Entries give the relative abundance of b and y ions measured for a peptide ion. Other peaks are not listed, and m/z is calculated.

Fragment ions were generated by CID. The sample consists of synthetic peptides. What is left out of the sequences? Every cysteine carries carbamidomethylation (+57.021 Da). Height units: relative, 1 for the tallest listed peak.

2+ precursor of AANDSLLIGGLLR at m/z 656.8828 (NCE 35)
- 257.124	0.007 b3
- 288.203	0.077 y2
- 371.253	0.004 y7++
- 372.151	0.040 b4
- 401.287	0.057 y3
- 458.309	0.345 y4
- 459.183	0.092 b5
- 471.311	0.001 y9++
- 515.330	1.000 y5
- 572.267	0.115 b6
- 585.846	0.076 y11++
- 621.364	0.016 y12++
- 628.414	0.475 y6
- 685.352	0.183 b7
- 741.498	0.405 y7
- 798.436	0.398 b8
- 854.582	0.122 y8
- 855.457	0.230 b9
- 912.479	0.043 b10
- 941.614	0.086 y9
- 1025.563	0.084 b11
- 1056.641	0.038 y10
- 1138.647	0.078 b12
- 1170.684	0.014 y11
- 1241.721	0.001 y12

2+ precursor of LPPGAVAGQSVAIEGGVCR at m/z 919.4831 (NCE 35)
- 308.197	0.004 b3
- 335.150	0.026 y2
- 365.218	0.014 b4
- 434.218	0.015 y3
- 436.255	0.047 b5
- 491.239	0.020 y4
- 524.266	0.013 y10++
- 535.324	0.120 b6
- 548.261	0.188 y5
- 588.296	0.011 y11++
- 606.361	0.173 b7
- 652.325	0.015 y13++
- 663.382	0.044 b8
- 677.304	0.274 y6
- 737.378	0.008 y15++
- 790.388	0.189 y7
- 791.441	0.170 b9
- 814.415	0.470 y17++
- 861.425	0.270 y8
- 862.941	1.000 y18++
- 878.473	0.093 b10
- 960.493	0.130 y9
- 977.541	0.104 b11
- 1047.525	0.174 y10
- 1048.579	0.204 b12
- 1161.663	0.117 b13
- 1175.584	0.064 y11
- 1232.605	0.350 y12
- 1290.705	0.069 b14
- 1303.642	0.264 y13
- 1347.727	0.016 b15
- 1402.711	0.084 y14
- 1404.748	0.035 b16
- 1473.748	0.013 y15
- 1503.817	0.018 b17
- 1530.769	0.030 y16
- 1627.822	0.248 y17
- 1663.847	0.011 b18

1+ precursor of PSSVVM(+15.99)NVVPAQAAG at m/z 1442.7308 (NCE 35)
- 417.209	0.001 y5
- 470.261	0.035 b5
- 514.262	0.109 y6
- 613.330	0.073 y7
- 617.296	0.042 b6
- 712.399	0.009 y8
- 731.339	0.070 b7
- 826.442	0.019 y9
- 830.408	0.352 b8
- 929.476	1.000 b9
- 973.477	0.050 y10
- 1026.529	0.024 b10
- 1072.546	0.035 y11
- 1097.566	0.130 b11
- 1171.614	0.003 y12
- 1225.625	0.223 b12
- 1258.646	0.017 y13
- 1296.662	0.282 b13
- 1345.678	0.003 y14
- 1367.699	0.259 b14

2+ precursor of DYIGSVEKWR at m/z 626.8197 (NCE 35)
- 175.119	0.001 y1
- 279.098	0.229 b2
- 359.206	0.021 y5++
- 361.198	0.117 y2
- 392.182	0.035 b3
- 402.722	0.048 y6++
- 431.233	0.267 y7++
- 449.203	0.033 b4
- 487.775	0.696 y8++
- 489.293	0.221 y3
- 536.235	0.022 b5
- 569.306	0.728 y9++
- 618.336	0.412 y4
- 635.304	0.010 b6
- 717.404	0.149 y5
- 764.346	0.036 b7
- 804.436	0.203 y6
- 861.458	1.000 y7
- 892.441	0.010 b8
- 974.542	0.174 y8
- 1078.520	0.045 b9
- 1137.605	0.001 y9

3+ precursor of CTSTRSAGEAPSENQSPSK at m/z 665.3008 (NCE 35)
- 234.145	0.018 y2
- 262.086	0.020 b2
- 303.637	0.005 b5++
- 331.198	0.125 y3
- 347.153	0.003 b6++
- 349.118	0.006 b3
- 382.671	0.008 b7++
- 395.190	0.003 y7++
- 411.182	0.011 b8++
- 418.230	0.110 y4
- 438.707	0.006 y8++
- 450.165	0.004 b4
- 475.703	0.157 b9++
- 487.233	1.000 y9++
- 511.222	0.758 b10++
- 522.751	0.155 y10++
- 546.288	0.025 y5
- 559.748	0.074 b11++
- 587.273	0.009 y11++
- 603.264	0.041 b12++
- 606.266	0.015 b5
- 615.784	0.037 y12++
- 651.302	0.021 y13++
- 660.331	0.027 y6
- 693.298	0.006 b6
- 694.818	0.009 y14++
- 724.807	0.028 b14++
- 764.336	0.052 b7
- 772.869	0.015 y15++
- 788.836	0.195 b15++
- 789.374	0.195 y7
- 821.357	0.024 b8
- 823.392	0.082 y16++
- 832.352	0.207 b16++
- 866.908	0.161 y17++
- 876.406	0.107 y8
- 880.879	0.017 b17++
- 917.432	0.008 y18++
- 924.395	0.021 b18++
- 950.400	0.161 b9
- 973.458	0.837 y9
- 1021.437	0.620 b10
- 1044.496	0.070 y10
- 1118.490	0.004 b11
- 1173.538	0.005 y11
- 1205.521	0.004 b12
- 1230.560	0.005 y12
- 1301.597	0.001 y13
- 1334.564	0.001 b13

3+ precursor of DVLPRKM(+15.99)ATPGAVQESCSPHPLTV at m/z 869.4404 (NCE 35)
- 291.174	0.001 b5++
- 328.187	0.039 b3
- 332.195	0.005 y6++
- 332.218	0.005 y3
- 355.221	0.005 b6++
- 375.711	0.003 y7++
- 425.239	0.009 b4
- 428.739	0.004 b7++
- 429.271	0.196 y4
- 464.258	0.033 b8++
- 499.242	0.009 y9++
- 514.781	0.020 b9++
- 563.308	0.009 b10++
- 566.330	0.138 y5
- 581.341	0.039 b5
- 591.819	0.021 b11++
- 627.337	0.071 b12++
- 627.793	0.071 y11++
- 663.382	0.226 y6
- 676.871	0.158 b13++
- 677.327	0.158 y12++
- 709.436	0.085 b6
- 740.901	0.105 b14++
- 741.356	0.115 y14++
- 750.414	0.133 y7
- 789.883	0.451 y15++
- 805.422	0.277 b15++
- 840.406	0.068 y16++
- 856.471	0.023 b7
- 910.445	0.176 y8
- 927.508	0.064 b8
- 928.953	0.079 b17++
- 949.443	0.010 y18++
- 972.469	0.102 b18++
- 997.477	0.408 y9
- 1013.490	0.013 y19++
- 1020.996	0.024 b19++
- 1028.556	0.255 b9
- 1089.525	1.000 b20++
- 1091.541	0.057 y20++
- 1125.609	0.009 b10
- 1126.520	0.336 y10
- 1138.052	0.013 b21++
- 1140.067	0.173 y21++
- 1182.630	0.012 b11
- 1194.594	0.041 b22++
- 1196.609	0.035 y22++
- 1253.667	0.061 b12
- 1254.578	0.242 y11
- 1352.735	0.089 b13
- 1353.647	0.135 y12
- 1424.684	0.019 y13
- 1480.794	0.007 b14
- 1481.705	0.017 y14
- 1578.758	0.071 y15
- 1609.837	0.002 b15
- 1679.806	0.004 y16
- 1696.869	0.001 b16
- 1750.843	0.002 y17
- 1856.899	0.001 b17

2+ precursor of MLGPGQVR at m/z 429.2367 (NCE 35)
- 175.119	0.014 y1
- 230.137	0.001 y4++
- 245.132	0.324 b2
- 274.187	0.018 y2
- 278.664	0.019 y5++
- 302.153	0.102 b3
- 307.174	0.199 y6++
- 363.716	0.066 y7++
- 399.206	0.002 b4
- 402.246	0.009 y3
- 456.228	0.006 b5
- 459.267	0.015 y4
- 556.320	0.156 y5
- 584.286	0.011 b6
- 613.342	1.000 y6
- 683.354	0.015 b7
- 726.426	0.074 y7

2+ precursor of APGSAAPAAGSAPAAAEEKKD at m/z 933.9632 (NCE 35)
- 262.140	0.003 y2
- 313.151	0.013 b4
- 384.188	0.071 b5
- 390.235	0.047 y3
- 455.225	0.141 b6
- 515.264	0.008 y10++
- 519.277	0.042 y4
- 552.278	0.027 b7
- 558.780	0.002 y11++
- 587.291	0.013 y12++
- 622.810	0.006 y13++
- 623.315	0.072 b8
- 648.320	0.055 y5
- 658.328	0.011 y14++
- 694.352	0.124 b9
- 706.854	0.244 y15++
- 719.357	0.099 y6
- 742.373	0.138 y16++
- 751.373	0.027 b10
- 777.892	0.048 y17++
- 790.394	0.059 y7
- 803.397	0.019 b19++
- 821.408	0.120 y18++
- 838.405	0.049 b11
- 849.918	0.724 y19++
- 861.431	0.017 y8
- 867.444	0.271 b20++
- 898.445	0.188 y20++
- 909.442	0.166 b12
- 958.484	0.383 y9
- 1006.495	0.007 b13
- 1029.521	0.124 y10
- 1077.532	0.039 b14
- 1116.553	0.084 y11
- 1148.569	0.056 b15
- 1173.575	0.359 y12
- 1219.607	0.068 b16
- 1244.612	0.150 y13
- 1315.649	0.062 y14
- 1348.649	0.061 b17
- 1412.702	1.000 y15
- 1477.692	0.076 b18
- 1483.739	0.130 y16
- 1554.776	0.032 y17
- 1605.787	0.044 b19
- 1641.808	0.004 y18
- 1698.829	0.019 y19

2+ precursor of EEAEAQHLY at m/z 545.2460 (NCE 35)
- 182.081	0.090 y1
- 259.092	0.040 b2
- 280.645	0.001 y4++
- 295.165	0.042 y2
- 316.164	0.001 y5++
- 330.130	0.014 b3
- 380.685	0.015 y6++
- 398.167	0.022 b7++
- 416.203	0.183 y7++
- 432.224	0.366 y3
- 454.709	0.084 b8++
- 459.172	0.028 b4
- 480.725	0.004 y8++
- 530.209	0.015 b5
- 560.283	0.270 y4
- 631.320	1.000 y5
- 658.268	0.022 b6
- 760.362	0.151 y6
- 795.327	0.017 b7
- 831.400	0.159 y7
- 908.411	0.037 b8
- 960.442	0.001 y8

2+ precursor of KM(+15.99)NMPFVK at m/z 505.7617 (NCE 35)
- 147.113	0.088 y1
- 246.181	0.122 y2
- 261.114	0.005 b4++
- 276.138	0.048 b2
- 309.641	0.050 b5++
- 311.175	0.003 y5++
- 368.197	0.011 y6++
- 383.175	0.036 b6++
- 390.181	0.026 b3
- 393.250	0.107 y3
- 432.709	0.104 b7++
- 441.714	0.247 y7++
- 490.302	0.534 y4
- 521.221	0.112 b4
- 618.274	0.042 b5
- 621.343	0.090 y5
- 735.386	0.462 y6
- 765.342	0.354 b6
- 864.411	0.606 b7
- 882.421	1.000 y7

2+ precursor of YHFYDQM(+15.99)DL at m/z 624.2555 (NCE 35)
- 247.129	0.149 y2
- 301.130	0.099 b2
- 394.164	0.159 y3
- 427.677	0.005 b6++
- 448.198	0.087 b3
- 501.195	0.127 b7++
- 522.223	0.090 y4
- 558.708	1.000 b8++
- 611.261	0.195 b4
- 637.250	0.105 y5
- 726.288	0.170 b5
- 800.313	0.056 y6
- 854.347	0.256 b6
- 947.382	0.089 y7
- 1001.382	0.349 b7
- 1084.440	0.001 y8
- 1116.409	0.183 b8